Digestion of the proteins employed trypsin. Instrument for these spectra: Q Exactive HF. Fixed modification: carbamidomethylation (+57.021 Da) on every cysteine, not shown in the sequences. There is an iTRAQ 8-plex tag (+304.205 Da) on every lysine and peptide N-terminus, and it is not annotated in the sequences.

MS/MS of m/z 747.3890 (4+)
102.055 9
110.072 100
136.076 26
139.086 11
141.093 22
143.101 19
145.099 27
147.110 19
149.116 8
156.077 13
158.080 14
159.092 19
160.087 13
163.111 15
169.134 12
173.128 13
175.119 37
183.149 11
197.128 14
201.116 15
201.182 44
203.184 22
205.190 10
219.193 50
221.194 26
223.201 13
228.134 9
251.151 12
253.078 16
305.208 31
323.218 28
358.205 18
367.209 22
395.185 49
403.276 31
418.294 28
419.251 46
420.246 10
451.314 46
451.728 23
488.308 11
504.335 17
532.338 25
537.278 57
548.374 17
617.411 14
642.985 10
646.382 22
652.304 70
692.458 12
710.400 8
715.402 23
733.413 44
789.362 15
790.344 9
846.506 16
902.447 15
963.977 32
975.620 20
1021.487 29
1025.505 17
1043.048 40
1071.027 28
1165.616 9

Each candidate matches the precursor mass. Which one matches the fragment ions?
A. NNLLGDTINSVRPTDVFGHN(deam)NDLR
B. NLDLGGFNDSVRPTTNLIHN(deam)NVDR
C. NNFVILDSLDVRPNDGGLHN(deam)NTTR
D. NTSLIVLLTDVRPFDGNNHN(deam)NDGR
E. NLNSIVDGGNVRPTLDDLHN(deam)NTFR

Which one? E, NLNSIVDGGNVRPTLDDLHN(deam)NTFR. The number of matched b and y ions is 3 for A, 3 for B, 2 for C, 2 for D and 17 for E.

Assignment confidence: 0.98
Labelled peaks:
110.072	immonium H
652.304	y5
537.278	y4
395.185	y6²⁺
419.251	b1
733.413	b4
1043.048	b17²⁺
175.119	y1
963.977	y17²⁺
1021.487	y18²⁺
1071.027	y19²⁺
532.338	b2
715.402	b4-H2O
451.728	y7²⁺
646.382	b3
846.506	b5
789.362	y6
902.447	y7
251.151	internal-LH
642.985	y17³⁺
228.134	internal-LN